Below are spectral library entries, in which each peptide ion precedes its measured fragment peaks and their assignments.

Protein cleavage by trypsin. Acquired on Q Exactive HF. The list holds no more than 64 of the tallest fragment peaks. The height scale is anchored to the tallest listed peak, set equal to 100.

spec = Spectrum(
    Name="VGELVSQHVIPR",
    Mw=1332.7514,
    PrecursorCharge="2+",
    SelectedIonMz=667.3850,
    mz_values=np.array([101.071,102.055,120.081,129.066,129.102,130.086,133.043,136.076,141.102,143.118,147.113,157.097,157.133,158.092,159.076,159.113,171.076,171.112,173.092,173.128,175.119,185.128,185.165,187.071,187.107,187.144,197.128,199.180,200.139,201.087,201.123,213.159,215.139,217.082,218.150,229.116,235.107,235.144,243.133,244.164,258.144,263.138,272.170,280.096,286.139,286.176,300.154,334.137,350.120,381.213,385.256,399.224,449.238,480.282,621.383,635.835,732.304,809.453,836.476,844.416,845.405,908.523,935.546,1055.560]),
    intensity_values=np.array([11,20,52,9,100,29,13,60,10,14,57,14,10,9,9,16,12,20,15,23,53,10,17,10,49,15,10,10,11,13,25,9,26,9,39,11,10,10,12,9,10,18,30,13,27,69,12,9,9,57,15,11,13,21,10,10,9,22,30,9,10,13,15,9]),
    annotation=["Imm-Q","Imm-E","","","a2","","","","","","","b2","","y1-NH3","","","","","","","y1","","","","","","","","","","","","","","","","","","","","a3","","y2","","b3","","internal GEL","","","b4-H2O","y3","b4","","b5-H2O","y5","","","","y7","","","","y8",""]
)
Match confidence: 99%